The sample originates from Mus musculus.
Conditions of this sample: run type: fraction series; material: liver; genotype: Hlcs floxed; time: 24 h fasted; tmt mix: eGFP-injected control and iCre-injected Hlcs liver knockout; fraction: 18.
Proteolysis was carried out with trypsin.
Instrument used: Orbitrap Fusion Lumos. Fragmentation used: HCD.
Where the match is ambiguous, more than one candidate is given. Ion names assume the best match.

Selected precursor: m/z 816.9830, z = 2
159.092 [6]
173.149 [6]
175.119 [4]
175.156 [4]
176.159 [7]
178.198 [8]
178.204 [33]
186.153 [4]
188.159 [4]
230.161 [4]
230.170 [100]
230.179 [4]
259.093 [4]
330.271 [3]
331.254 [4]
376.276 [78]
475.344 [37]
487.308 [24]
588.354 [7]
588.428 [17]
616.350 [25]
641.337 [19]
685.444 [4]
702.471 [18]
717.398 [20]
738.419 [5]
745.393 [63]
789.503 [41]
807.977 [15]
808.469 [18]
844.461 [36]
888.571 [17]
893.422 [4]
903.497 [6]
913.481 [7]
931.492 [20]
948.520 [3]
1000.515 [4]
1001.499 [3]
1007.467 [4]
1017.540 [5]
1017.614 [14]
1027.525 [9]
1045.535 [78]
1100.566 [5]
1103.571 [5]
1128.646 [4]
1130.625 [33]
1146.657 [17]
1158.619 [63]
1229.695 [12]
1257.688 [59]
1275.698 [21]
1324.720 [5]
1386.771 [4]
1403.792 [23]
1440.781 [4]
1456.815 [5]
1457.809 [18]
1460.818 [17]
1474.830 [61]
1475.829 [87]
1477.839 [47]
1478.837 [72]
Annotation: y1 +K[+229.1629] 376.276, y2 +V 475.344, y3 +L 588.428, y4 +N 702.471, y5 +S 789.503, y6 +V 888.571, y7 +E 1017.614, y8 +E 1146.657, y9 +E 1275.698, b2 +K[+229.1629]E 487.308, b3 +E 616.350, b4 +E 745.393, b5 +V 844.461, b6 +S 931.492, b7 +N 1045.535, b8 +L 1158.619, b9 +V 1257.688, y4-NH3 685.444, y8-H2O 1128.646, b6-H2O 913.481, b7-H2O 1027.525, a1 330.271, a3 588.354, a4 717.398, a6 903.497, a7 1017.540, a8 1130.625, a9 1229.695, prec-H2O++ 807.977, prec-NH3++ 808.469, EE internal 259.093, whole tag 230.170
ID: K[+229.1629]EEEVSNLVK[+229.1629] 0.95; [+229.1629]-KEEEVSNLVK[+229.1629] 0.05
The site of the modification is ambiguous.
Chemical formula: C66[13C]8H127N15[15N]2O23 | Cleavages seen: 9 of 9 | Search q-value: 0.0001 | Protein match: Peroxisomal trans-2-enoyl-CoA reductase (Pecr, Q99MZ7) | Residues: 83-92 | Taxon: Mus musculus | Measured neutral mass: 1631.951 Da